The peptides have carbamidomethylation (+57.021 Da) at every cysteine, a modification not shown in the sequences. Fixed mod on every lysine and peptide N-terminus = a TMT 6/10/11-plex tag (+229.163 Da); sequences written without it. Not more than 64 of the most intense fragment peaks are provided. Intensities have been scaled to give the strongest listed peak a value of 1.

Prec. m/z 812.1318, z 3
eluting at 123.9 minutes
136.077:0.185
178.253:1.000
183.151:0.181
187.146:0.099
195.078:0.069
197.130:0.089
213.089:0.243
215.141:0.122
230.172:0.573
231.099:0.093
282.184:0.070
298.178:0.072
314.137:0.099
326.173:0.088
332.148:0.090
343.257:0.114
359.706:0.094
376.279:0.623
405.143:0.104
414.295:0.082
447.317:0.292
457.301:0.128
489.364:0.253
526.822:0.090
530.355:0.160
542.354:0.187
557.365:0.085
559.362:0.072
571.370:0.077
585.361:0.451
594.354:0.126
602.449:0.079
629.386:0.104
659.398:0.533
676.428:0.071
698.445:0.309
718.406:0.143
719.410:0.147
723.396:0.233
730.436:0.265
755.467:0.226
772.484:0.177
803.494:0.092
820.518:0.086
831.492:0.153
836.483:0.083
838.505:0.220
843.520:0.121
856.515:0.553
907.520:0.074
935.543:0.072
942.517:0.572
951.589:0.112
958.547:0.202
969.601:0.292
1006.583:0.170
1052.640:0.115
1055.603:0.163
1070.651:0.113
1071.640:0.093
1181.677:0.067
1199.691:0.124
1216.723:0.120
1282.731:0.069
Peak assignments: 136.077 (Imm-Y), 230.172 (intact tag), 282.184 (int. PIA), 314.137 (int. TPD), 326.173 (int. PDI), 343.257 (b(1)), 376.279 (y(1)), 405.143 (int. ADW[+31.9898]), 414.295 (b(2)), 489.364 (y(2)), 542.354 (b(3)), 602.449 (y(3)), 629.386 (b(4)), 730.436 (b(5)), 803.494 (y(4)-NH3), 820.518 (y(4)), 935.543 (y(5)), 942.517 (b(7)), 1006.583 (y(6)), 1055.603 (b(8)), 1199.691 (y(8)-NH3), 1216.723 (y(8))
Peptide call: IAQSTPDIYPIADW[+31.9898]ILK
Estimated probability: 90%
Mods: dioxidation on W14 | Formula: C108[13C]8H182N22[15N]2O32 | Theoretical neutral mass: 2433.3561 Da | Backbone bonds with an ion: 14 of 16 | From protein: Diguanylate cyclase and metal dependent phosphohydrolase (Dhaf_4565, B8FWR8)

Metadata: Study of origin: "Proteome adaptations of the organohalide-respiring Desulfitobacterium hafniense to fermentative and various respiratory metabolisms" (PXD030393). Sample: Desulfitobacterium hafniense DCB-2. Recorded for this sample: strain: DCB-2; material: cells; extract: OFF-Gel peptide fraction; fraction: 01. Peptides were produced with trypsin as the protease. Measured on Orbitrap Fusion Lumos (HCD).